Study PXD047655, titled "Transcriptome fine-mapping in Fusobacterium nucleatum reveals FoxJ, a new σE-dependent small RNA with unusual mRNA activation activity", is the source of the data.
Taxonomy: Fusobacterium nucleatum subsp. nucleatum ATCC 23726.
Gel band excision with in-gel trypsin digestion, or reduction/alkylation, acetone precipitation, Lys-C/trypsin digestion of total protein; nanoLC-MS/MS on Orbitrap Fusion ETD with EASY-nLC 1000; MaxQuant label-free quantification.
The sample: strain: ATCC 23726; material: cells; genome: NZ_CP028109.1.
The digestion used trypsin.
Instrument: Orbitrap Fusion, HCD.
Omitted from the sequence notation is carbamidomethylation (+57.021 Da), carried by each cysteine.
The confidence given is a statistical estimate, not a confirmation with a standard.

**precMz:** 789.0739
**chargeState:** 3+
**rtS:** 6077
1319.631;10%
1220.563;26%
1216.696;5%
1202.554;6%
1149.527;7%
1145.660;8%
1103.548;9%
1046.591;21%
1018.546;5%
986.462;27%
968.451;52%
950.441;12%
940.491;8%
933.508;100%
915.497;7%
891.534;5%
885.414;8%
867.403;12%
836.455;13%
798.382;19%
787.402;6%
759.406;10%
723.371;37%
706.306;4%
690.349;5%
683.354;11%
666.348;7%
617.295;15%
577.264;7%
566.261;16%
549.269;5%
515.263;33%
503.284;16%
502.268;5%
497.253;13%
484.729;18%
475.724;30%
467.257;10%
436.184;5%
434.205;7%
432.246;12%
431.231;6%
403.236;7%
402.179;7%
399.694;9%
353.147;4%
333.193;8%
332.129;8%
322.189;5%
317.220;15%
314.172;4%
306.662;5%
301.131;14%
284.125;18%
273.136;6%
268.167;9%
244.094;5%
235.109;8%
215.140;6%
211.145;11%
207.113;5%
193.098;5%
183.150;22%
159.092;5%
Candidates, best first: {"HYTLPADSTYAVLPIGYADGLK": "very high"}
PTMs: none
Theoretical neutral mass: 2364.2002 Da
Error: -0.1 ppm
Cleavages seen: 18 of 21
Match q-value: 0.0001
Protein: Alanine racemase (alr, Q8RGA2)
Protein positions: 254-275
Peaks accounted for: 933.508 [y9]; 968.451 [b9-H2O]; 723.371 [y7]; 515.263 [b4]; 986.462 [b9]; 1220.563 [b11]; 183.150 [int LP-CO]; 1046.591 [y10]; 798.382 [b7]; 484.729 [b9-H2O(2+)]; 284.125 [int PAD]; 566.261 [b10-H2O(2+)]; 503.284 [y5]; 317.220 [y3]; 617.295 [int PIGYAD]; 301.131 [b2]; 836.455 [y8]; 497.253 [b4-H2O]; 867.403 [b8-H2O]; 432.246 [y4]; 211.145 [int LP]; 683.354 [b6]; 1319.631 [b12]; 467.257 [y9(2+)]; 399.694 [b7(2+)]; 268.167 [int PIG]; 885.414 [b8]; 235.109 [int YA]; 1145.660 [y11]; 666.348 [y6]; 1149.527 [b10]; 402.179 [b3]; 915.497 [y9-H2O]; 434.205 [b8-H2O(2+)]; 215.140 [int TL]; 431.231 [int PIGY]; 1202.554 [b11-H2O]; 273.136 [a2]; 502.268 [int PIGYA]; 1216.696 [y12]; 207.113 [int YA-CO]; 306.662 [b5(2+)]; 244.094 [int ADG]